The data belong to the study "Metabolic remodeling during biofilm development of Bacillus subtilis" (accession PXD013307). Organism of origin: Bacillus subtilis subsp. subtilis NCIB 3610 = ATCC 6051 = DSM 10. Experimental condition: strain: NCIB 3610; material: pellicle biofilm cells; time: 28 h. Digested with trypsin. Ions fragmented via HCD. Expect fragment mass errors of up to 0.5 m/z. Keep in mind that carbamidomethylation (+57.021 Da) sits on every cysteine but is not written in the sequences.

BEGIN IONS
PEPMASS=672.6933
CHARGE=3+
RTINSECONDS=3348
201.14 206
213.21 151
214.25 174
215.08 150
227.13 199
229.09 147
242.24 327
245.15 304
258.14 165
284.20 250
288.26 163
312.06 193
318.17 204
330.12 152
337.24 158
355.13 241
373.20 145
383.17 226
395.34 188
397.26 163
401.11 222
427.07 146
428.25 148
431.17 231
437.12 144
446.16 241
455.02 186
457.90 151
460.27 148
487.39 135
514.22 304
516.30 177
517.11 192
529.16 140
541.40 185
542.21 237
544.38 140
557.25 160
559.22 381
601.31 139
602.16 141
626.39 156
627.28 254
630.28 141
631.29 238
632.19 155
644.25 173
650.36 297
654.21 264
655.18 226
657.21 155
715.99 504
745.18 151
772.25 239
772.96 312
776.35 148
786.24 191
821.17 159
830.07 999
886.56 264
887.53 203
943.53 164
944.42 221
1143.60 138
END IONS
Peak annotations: 227.13 b2-H2O, 245.15 b2, 288.26 y2, 330.12 a3, 401.11 y3, 529.16 y4, 559.22 b9++, 650.36 y10++, 657.21 y5, 715.99 y11++, 830.07 y13++, 886.56 y14++, 1143.60 y9
Ranking: {"EDIDLMRPFIEQQLLR": "very strong"}
Stretches of unproven order: E1-D2, D4-L5, P8-F9, I10-E11, L15-R16